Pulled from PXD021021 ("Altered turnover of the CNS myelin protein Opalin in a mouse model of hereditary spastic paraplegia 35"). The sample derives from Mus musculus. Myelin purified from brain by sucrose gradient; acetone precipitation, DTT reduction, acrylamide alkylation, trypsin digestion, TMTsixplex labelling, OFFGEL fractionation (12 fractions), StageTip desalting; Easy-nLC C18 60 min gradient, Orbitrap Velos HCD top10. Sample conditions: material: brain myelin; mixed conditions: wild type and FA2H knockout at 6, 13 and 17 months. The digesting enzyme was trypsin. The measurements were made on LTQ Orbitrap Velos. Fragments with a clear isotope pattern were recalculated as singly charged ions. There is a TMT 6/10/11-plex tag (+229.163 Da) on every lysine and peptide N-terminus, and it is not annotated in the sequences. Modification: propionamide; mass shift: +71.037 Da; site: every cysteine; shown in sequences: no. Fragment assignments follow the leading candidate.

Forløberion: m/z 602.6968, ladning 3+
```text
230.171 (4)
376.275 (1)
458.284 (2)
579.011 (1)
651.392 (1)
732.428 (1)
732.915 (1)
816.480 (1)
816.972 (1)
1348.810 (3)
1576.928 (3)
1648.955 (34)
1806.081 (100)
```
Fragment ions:
  376.28 y1 +K
  1348.81 y7
  732.43 y8++ +D
  458.28 b2 +LD
  651.39 b7++
  1806.08 p
  230.17 whole tag
Best candidate: LDCAQLKEK (confidence 90%)
Modifications: only the fixed ones; Formula: C71[13C]12H143N16[15N]3O22S; Monoisotopic mass: 1805.0689 Da; Intensity explained: 73%; Backbone bonds with an ion: 4 of 8; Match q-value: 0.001; Taxon: Mus musculus; Precursor neutral mass: 1805.069 Da; Residues whose order the peaks leave open: C3-K7